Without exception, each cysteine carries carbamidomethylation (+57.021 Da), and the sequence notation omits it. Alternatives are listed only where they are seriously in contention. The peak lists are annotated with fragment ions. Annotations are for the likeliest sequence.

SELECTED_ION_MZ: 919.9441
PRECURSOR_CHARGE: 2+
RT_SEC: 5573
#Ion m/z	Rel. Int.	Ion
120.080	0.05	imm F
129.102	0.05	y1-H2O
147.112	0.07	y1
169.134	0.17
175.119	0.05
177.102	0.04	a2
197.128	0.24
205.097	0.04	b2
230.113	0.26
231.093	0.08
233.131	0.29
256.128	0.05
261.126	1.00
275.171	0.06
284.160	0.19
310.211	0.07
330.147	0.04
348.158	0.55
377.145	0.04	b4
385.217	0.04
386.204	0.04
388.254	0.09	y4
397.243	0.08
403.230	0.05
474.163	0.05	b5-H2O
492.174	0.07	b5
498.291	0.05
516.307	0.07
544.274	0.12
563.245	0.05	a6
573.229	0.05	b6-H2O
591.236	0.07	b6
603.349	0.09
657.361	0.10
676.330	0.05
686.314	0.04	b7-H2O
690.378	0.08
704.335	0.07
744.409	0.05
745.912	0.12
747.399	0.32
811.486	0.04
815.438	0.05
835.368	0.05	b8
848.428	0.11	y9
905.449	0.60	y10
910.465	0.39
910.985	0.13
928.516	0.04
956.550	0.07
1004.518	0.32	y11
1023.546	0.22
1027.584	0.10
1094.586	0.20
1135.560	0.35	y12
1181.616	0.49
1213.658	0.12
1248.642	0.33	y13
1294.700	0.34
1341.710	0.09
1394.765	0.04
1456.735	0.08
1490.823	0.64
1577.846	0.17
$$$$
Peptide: GFGDDVLMVGGSCGVGALK (confidence 99%)
Modified residues: only the fixed ones; Formula: C78H127N21O26S2; Monoisotopic mass: 1837.8703 Da; Precursor mass error: +1.8 ppm; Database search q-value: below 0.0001
Probably mixed in: M[Oxidation]LSPVLSALYGSSLQQK, charge 2, m/z 919.49; its peaks: b2 261.126, y2 275.171, b3 348.158, y3 403.230, y5 603.349, b6 657.361, y6 690.378, y7 747.399, y8 910.465, b9 928.516, y9 1023.546, y10 1094.586, y11 1181.616, y12 1294.700, y14 1490.823, y15 1577.846

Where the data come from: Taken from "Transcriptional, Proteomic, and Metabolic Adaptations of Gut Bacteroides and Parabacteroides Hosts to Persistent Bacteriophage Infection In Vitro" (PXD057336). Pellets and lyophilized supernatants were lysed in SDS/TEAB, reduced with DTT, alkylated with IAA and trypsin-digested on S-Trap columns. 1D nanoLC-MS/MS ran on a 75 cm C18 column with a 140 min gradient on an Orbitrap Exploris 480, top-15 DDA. The protease used was trypsin. MS2 spectra: HCD, acquired on Orbitrap Exploris 480.